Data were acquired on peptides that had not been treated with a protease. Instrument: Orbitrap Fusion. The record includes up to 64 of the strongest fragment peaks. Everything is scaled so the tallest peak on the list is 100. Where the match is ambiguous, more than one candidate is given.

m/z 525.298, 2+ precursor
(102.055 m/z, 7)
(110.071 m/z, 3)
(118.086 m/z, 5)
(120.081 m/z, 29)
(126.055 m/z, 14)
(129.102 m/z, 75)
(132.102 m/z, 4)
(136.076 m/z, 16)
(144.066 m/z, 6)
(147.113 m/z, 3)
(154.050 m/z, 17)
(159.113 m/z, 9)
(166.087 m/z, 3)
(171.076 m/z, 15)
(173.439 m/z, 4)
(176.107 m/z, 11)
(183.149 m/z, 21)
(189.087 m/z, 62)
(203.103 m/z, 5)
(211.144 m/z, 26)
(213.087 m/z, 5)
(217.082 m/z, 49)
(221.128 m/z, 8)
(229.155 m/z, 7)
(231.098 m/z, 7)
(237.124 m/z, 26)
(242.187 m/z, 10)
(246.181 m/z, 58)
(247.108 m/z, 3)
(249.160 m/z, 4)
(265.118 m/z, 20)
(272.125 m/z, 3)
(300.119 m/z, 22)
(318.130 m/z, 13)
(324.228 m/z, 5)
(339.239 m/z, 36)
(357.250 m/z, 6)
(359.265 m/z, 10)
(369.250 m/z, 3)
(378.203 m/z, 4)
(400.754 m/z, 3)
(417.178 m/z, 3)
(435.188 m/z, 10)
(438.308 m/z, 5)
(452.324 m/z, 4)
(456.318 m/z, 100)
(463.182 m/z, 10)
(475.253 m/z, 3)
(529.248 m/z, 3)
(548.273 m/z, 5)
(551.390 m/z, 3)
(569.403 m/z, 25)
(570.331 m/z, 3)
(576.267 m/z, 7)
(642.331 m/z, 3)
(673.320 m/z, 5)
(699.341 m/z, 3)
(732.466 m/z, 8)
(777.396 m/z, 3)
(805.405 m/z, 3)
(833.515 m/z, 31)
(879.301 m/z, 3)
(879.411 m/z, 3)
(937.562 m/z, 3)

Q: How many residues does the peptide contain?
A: It has 9 residues.

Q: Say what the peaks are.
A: 118.086 (y1 +V) | 246.181 (y2 +K) | 359.265 (y3 +L) | 456.318 (y4 +P) | 569.403 (y5 +L) | 732.466 (y6 +Y) | 833.515 (y7 +T) | 217.082 (b2 +SE) | 318.130 (b3 +T) | 229.155 (y2-NH3) | 438.308 (y4-H2O) | 300.119 (b3-H2O) | 463.182 (b4-H2O) | 576.267 (b5-H2O) | 673.320 (b6-H2O) | 189.087 (a2) | 183.149 (LP-CO internal) | 203.103 (ET-CO internal) | 211.144 (LP internal) | 213.087 (ET-H2O internal) | 231.098 (ET internal) | 237.124 (TY-CO internal) | 242.187 (LK internal) | 247.108 (TY-H2O internal) | 265.118 (TY internal) | 324.228 (LPL internal) | 339.239 (PLK internal) | 378.203 (TYL internal) | 452.324 (LPLK internal) | 475.253 (TYLP internal) | 102.055 (immonium E) | 136.076 (immonium Y)

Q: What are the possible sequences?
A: SETYLPLKV - very high, 99%

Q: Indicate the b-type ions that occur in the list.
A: b2 and b3.

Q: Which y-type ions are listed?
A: y1, y2, y3, y4, y5, y6 and y7.

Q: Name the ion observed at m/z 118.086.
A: What appears at m/z 118.086 is y1, namely the last residue (V), charge 1+.